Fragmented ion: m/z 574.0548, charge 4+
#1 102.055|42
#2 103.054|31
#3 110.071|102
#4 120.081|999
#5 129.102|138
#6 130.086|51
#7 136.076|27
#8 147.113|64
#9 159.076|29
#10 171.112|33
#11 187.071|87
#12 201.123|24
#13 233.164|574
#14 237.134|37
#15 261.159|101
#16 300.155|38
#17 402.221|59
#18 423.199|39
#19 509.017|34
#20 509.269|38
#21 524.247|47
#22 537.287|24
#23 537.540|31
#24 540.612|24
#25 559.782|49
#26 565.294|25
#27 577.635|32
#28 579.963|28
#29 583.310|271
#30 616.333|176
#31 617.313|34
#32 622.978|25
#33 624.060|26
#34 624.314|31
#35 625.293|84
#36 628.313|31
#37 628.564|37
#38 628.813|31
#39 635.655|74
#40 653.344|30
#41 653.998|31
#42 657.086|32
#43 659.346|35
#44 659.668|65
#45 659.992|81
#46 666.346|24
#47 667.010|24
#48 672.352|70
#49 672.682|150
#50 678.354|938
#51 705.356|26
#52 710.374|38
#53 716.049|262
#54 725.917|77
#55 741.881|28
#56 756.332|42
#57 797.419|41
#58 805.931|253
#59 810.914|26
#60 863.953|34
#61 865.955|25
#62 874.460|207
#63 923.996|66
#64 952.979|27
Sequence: FLGEVHC(cam)GTNVRRKPFTFK
Assignment confidence: high, 90%
Mods: carbamidomethylation on C7
Elemental formula: C104H161N31O26S
Theoretical neutral mass: 2292.1950 Da
Error: -2.1 ppm
Intensity explained: 77%
Bonds covered: 8 of 18
Measured neutral mass: 2292.190 Da
Matched peaks:
102.055,Imm-E
110.071,Imm-H
120.081,Imm-F
129.102,y1-H2O
130.086,y1-NH3
147.113,y1
159.076,internal-GT
171.112,internal-LG
187.071,internal-GE
233.164,a2
237.134,internal-VH
261.159,b2
300.155,internal-LGE
423.199,internal-GEVH
509.017,y17++++
509.269,y17++++ M+1
537.287,y18++++
537.540,y18++++ M+1
583.310,y14+++
616.333,y15+++
659.346,y16+++
678.354,y17+++
716.049,y18+++
725.917,y12++
797.419,y13-NH3++
805.931,y13++
865.955,y14-NH3++
874.460,y14++
923.996,y15++

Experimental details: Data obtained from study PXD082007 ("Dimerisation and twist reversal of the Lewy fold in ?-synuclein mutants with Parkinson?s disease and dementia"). The sample was obtained from Homo sapiens. Recorded for this sample: material: brain; extract: sarkosyl-insoluble fraction; method: label-free LC-MS/MS, Q Exactive Plus. The digestion used trypsin. Tandem mass spectra were obtained by HCD.